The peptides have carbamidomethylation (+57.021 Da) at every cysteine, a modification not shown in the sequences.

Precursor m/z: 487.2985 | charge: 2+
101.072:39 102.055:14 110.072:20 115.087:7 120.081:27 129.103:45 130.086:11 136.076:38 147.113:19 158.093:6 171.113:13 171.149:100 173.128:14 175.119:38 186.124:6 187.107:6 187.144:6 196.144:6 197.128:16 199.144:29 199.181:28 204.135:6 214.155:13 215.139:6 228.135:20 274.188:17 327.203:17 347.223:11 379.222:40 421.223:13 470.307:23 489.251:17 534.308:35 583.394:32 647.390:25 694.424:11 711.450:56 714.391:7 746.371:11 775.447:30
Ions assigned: 175.119 y1 +R, 274.188 y2 +V, 421.223 y3 +M(ox), 534.308 y4 +I, 647.390 y5 +I, 775.447 y6 +Q, 199.144 b2 +VV, 327.203 b3 +Q, 158.093 y1-17, 470.307 y4-64, 583.394 y5-64, 711.450 y6-64, 171.149 a2, 101.072 imm. Q
Proposed peptide: VVQIIM(ox)VR
Certainty: 99%
Other possibilities: none found
PTMs: oxidation on M6 | Precursor error: +3.5 ppm | Explained intensity: 52% | Bond coverage: 6 of 7 | Neutral mass: 972.582 Da | Stretches of unproven order: none

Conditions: Sample from Homo sapiens. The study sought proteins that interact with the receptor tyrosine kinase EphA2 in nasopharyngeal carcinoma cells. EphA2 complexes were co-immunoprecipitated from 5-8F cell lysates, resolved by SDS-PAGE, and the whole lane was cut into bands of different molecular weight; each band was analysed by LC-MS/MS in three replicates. Sample conditions: strain: 5-8F nasopharyngeal carcinoma cell line; material: cell lysate; health: nasopharyngeal carcinoma; extract: anti-EphA2 co-immunoprecipitate, SDS-PAGE in-gel tryptic digest. Cleavage enzyme: trypsin. Instrument: Q Exactive, HCD.